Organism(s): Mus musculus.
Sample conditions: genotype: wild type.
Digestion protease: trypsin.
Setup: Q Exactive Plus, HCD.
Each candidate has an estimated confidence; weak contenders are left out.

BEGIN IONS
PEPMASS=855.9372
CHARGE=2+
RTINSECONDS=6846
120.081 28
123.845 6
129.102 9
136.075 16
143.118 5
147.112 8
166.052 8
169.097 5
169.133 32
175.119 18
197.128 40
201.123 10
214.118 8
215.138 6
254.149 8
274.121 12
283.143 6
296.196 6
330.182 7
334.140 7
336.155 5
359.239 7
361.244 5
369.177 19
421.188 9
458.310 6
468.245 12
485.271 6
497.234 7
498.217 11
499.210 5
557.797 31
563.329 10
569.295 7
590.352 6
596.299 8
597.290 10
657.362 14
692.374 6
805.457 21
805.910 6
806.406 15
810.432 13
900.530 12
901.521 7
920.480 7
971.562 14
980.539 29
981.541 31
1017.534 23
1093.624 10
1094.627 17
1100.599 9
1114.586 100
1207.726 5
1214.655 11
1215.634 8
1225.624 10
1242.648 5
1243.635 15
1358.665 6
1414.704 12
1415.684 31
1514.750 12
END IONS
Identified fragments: 175.12 is y1 +R | 563.33 is y4 +FQI | 692.37 is y5 +E | 805.46 is y6 +I | 920.48 is y7 +D | 1017.53 is y8 +P | 1114.59 is y9 +P | 557.80 is y9 2+ | 1243.64 is y10 +Q[Deamidated] | 1358.67 is y11 +D | 1415.68 is y12 +G | 1514.75 is y13 +V | 806.41 is y14 2+ +P | 197.13 is b2 +VP | 296.20 is b3 +V | 468.25 is b5 +GD | 597.29 is b6 +Q[Deamidated] | 1225.62 is y10-H2O | 169.13 is a2 | 569.30 is a6 | 254.15 is int PVG | 369.18 is int PVGD | 498.22 is int PVGDQ[Deamidated] | 120.08 is immonium F
Call: VPVGDQ[Deamidated]PPDIEFQIR
Confidence: 0.99
Could also be: none close
Elemental formula: C77H119N19O25
Calculated mass: 1709.8625 Da
Error: -1.5 ppm
Intensity explained: 56%
Cleavages seen: 12 of 14
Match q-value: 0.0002
Protein's organism: Mus musculus
Neutral mass: 1709.860 Da
Residues the ladder does not order: F12-I14